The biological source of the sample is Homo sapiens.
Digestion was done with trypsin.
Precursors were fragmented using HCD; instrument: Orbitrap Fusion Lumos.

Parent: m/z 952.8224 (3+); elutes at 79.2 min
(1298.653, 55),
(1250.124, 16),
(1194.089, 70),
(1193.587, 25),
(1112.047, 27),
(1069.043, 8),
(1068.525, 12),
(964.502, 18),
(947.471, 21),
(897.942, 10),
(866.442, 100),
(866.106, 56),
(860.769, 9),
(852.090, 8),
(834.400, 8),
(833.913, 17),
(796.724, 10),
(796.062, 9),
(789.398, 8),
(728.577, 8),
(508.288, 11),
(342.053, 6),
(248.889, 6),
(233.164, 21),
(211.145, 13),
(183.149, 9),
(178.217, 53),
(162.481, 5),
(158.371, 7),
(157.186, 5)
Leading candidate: FIPLYSK[+114.0429]VQRPC[+57.0215]TSTPMIDSFVR - 90%
Modifications: a diglycine remnant of ubiquitin on K7 and carbamidomethylation on C12; Molecular formula: C128H202N34O36S2; Calculated monoisotopic mass: 2855.4462 Da; Explained intensity: 73%; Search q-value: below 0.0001; Precursor neutral mass: 2855.445 Da
Assignments:
233.164: a2
508.288: y4
833.913: y14²⁺
866.106: y21³⁺
866.442: y21³⁺ M+1
897.942: y15²⁺
947.471: y16²⁺
964.502: y8
1068.525: y17²⁺
1112.047: y18²⁺
1193.587: y19²⁺
1194.089: y19²⁺ M+1
1250.124: y20²⁺
1298.653: y21²⁺